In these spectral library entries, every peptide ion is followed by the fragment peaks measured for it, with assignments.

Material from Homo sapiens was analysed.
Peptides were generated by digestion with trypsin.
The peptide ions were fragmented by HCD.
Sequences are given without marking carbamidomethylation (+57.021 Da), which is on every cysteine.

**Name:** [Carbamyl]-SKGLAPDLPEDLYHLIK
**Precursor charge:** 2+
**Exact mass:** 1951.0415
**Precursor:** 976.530
M/Z,height,annotation
127.087,112,
129.103,68,y1-H2O+
171.113,78,GL internal
224.103,37,
242.151,72,GLA internal
244.092,35,
259.140,291,b2+
301.187,36,
316.162,341,b3+
326.171,84,PDL internal
370.210,63,
373.282,67,y3+
401.251,142,a4+
412.219,91,b4-NH3+
429.246,303,b4+
455.262,127,
457.278,147,
465.245,161,
472.288,92,a5+
482.273,148,b5-H2O+
483.255,225,b5-NH3+
500.282,222,b5+
510.340,92,y4+
537.229,60,
555.239,39,
726.893,120,y12++
762.408,68,y13++
786.483,82,y6+
847.458,40,y15++
847.965,85,
911.406,36,
955.026,263,
968.518,93,
1127.610,421,y9+
1193.577,68,
1240.685,97,y10+
1306.660,82,
1452.775,999,y12+
1523.816,211,y13+
1693.914,120,y15+
Confidence in the match: 0.99